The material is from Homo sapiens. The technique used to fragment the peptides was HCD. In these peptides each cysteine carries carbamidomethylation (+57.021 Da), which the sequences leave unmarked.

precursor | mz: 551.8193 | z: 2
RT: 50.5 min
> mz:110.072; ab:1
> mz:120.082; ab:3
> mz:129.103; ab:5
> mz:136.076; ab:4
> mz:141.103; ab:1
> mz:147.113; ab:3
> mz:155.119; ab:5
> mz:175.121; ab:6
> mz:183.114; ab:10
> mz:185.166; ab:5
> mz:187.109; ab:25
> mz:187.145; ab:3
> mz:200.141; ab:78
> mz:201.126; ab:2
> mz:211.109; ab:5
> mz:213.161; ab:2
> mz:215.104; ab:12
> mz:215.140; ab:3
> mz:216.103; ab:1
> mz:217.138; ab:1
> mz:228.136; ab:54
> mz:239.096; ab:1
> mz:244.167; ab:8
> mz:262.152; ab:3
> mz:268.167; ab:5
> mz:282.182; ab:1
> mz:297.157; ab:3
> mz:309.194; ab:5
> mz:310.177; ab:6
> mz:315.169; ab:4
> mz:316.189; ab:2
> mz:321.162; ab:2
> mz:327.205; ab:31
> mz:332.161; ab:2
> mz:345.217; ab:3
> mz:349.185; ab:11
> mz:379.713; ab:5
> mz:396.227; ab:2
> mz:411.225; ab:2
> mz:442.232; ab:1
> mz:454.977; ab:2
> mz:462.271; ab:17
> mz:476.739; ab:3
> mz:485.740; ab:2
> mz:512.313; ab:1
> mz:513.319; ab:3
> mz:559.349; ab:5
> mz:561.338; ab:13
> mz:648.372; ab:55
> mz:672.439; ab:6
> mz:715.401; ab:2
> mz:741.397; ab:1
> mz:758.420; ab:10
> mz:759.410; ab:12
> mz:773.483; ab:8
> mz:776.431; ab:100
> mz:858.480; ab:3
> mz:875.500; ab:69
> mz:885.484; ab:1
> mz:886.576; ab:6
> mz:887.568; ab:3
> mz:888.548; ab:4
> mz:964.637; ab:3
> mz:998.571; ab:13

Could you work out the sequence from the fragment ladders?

The precursor ion (m/z 551.8193, charge 2+) has a neutral mass of 1101.624 Da.

The y series goes from the C-terminus, and its starting value is water plus a proton (19.018):
y1 175.121: +156.103 = R
y2 262.152: +87.031 = S
y3 349.185: +87.033 = S
y4 462.271: +113.086 = L/I
y5 561.338: +99.067 = V
y6 648.372: +87.034 = S
y7 776.431: +128.059 = Q
y8 875.500: +99.069 = V
Delta (MH+ - last y): 227.13 = a gap (could be A + R, or L/I + N, or Q + V, in either order)

Stepping through the b ions from the N-terminus, beginning from a proton (1.007):
b2 228.136: +227.129 = a gap (could be A + R, or L/I + N, or Q + V, in either order)
b3 327.205: +99.069 = V

The steps fix <gap 227.129>VQSVLSSR, where a mass stands for residues that they leave open. L is written for L/I.

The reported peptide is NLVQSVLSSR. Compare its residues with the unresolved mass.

227.129 Da is NL, whose residues add up to 227.127.
Its calculated mass is 1101.614 Da, and the precursor gives 1101.624.

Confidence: very strong
Fragment assignments: {"y1": 175.121, "int(LS-H2O)": 183.114, "int(LV-CO)": 185.166, "int(SV)": 187.109, "a2": 200.141, "int(LS)": 201.126, "b2-NH3": 211.109, "int(LV)": 213.161, "b2": 228.136, "y2": 262.152, "int(VQS-H2O)": 297.157, "b3-H2O": 309.194, "b3-NH3": 310.177, "int(VQS)": 315.169, "b3": 327.205, "y3-NH3": 332.161, "y3": 349.185, "y7-H2O^2+": 379.713, "y4": 462.271, "y5": 561.338, "y6": 648.372, "y7-H2O": 758.420, "y7-NH3": 759.410, "y7": 776.431, "y8-NH3": 858.480, "y8": 875.500}